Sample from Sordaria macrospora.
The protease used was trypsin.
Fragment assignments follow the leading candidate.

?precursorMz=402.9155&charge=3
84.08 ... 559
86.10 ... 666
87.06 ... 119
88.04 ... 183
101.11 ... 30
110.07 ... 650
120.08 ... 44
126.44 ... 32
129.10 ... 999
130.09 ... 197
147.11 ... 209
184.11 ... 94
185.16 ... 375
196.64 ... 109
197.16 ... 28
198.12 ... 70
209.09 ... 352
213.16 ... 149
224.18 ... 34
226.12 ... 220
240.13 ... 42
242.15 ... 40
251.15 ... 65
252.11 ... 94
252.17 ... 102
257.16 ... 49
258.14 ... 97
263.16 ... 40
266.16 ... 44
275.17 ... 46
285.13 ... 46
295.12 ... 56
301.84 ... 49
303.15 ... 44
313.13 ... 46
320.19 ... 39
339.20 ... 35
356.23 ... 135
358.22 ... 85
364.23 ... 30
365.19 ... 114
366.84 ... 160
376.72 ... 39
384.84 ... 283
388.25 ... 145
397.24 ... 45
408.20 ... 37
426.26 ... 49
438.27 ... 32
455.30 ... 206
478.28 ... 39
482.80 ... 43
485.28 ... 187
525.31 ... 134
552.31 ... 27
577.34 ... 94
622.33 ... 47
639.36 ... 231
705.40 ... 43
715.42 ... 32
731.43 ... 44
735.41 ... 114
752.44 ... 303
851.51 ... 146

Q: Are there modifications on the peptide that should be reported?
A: No modifications to list.

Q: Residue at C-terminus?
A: The residue is lysine (K).

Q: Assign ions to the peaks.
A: {"y1": 147.11, "y2": 275.17, "y3": 388.25, "y4": 525.31, "y4²⁺": 263.16, "y5": 639.36, "y6": 752.44, "y6²⁺": 376.72, "y7": 851.51, "y7²⁺": 426.26, "y8²⁺": 482.80, "b3": 356.23, "b4": 455.30, "y1-H2O": 129.10, "y1-NH3": 130.09, "y2-H2O": 257.16, "y2-NH3": 258.14, "y5-NH3": 622.33, "y6-NH3": 735.41, "b2-NH3": 226.12, "b3-NH3": 339.20, "b4-NH3": 438.27, "a1": 87.06, "parent-NH3³⁺": 397.24, "internal IV-CO": 185.16, "internal IV": 213.16, "internal LQ": 242.15, "internal HL": 251.15, "internal NH": 252.11, "internal INH": 365.19, "internal INHL": 478.28, "imm(K-NH3)": 84.08, "imm(L/I)": 86.10, "imm(K)": 101.11, "imm(H)": 110.07}

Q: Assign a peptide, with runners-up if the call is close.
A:
1. NKIVINHLQK - 99%

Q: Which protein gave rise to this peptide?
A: T-complex protein 1 subunit theta (SMACR_01988, A0A8S8ZQT0), residues 52 to 61.

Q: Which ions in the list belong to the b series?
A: b3 and b4.

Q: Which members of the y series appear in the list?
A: y1, y2, y3, y4, y5, y6, y7 and y8.

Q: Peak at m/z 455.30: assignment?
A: m/z 455.30: b4, the first 4 residues (NKIV), charge 1+.